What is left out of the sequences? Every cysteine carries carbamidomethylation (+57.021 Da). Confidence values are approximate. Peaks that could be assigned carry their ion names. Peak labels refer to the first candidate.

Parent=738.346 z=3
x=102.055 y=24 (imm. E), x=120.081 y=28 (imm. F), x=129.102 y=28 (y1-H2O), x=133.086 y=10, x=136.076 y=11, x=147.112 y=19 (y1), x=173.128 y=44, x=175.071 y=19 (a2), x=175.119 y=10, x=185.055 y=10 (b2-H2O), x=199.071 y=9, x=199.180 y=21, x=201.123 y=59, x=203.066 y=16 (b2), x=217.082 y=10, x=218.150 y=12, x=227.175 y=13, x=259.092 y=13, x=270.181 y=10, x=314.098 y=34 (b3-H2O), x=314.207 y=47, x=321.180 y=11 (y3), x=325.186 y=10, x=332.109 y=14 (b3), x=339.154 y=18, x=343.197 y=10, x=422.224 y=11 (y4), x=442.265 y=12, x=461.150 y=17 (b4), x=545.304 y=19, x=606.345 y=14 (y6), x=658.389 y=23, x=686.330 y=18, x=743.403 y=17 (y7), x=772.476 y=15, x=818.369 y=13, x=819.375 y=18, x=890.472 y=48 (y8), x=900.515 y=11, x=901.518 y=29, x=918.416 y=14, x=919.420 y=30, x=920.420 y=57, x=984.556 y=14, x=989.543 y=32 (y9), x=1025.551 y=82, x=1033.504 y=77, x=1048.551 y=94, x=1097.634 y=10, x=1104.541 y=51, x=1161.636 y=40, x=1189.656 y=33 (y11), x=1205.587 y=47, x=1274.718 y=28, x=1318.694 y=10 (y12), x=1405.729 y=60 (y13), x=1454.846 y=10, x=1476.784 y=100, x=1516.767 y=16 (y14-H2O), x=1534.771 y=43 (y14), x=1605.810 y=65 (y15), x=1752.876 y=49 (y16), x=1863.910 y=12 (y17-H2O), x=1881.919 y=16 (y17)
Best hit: DSEEFAESESLVFHALTSSK
Est. probability: 99%
Modifications: none | Formula: C96H145N23O37 | Observed mass: 2212.016 Da

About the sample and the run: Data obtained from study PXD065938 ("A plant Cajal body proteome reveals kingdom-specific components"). Taxonomy: Nicotiana benthamiana. Experimental condition: material: leaf nuclear fractions and isolated Cajal bodies; extract: fluorescence-activated sorted nuclei and particles, crosslink reversed; method: label-free, Orbitrap Exploris 480, top20 HCD; pooled peak list. Proteins were digested with trypsin. The peak lists were processed by MaxQuant, which moves fragments of known charge to their 1+ m/z.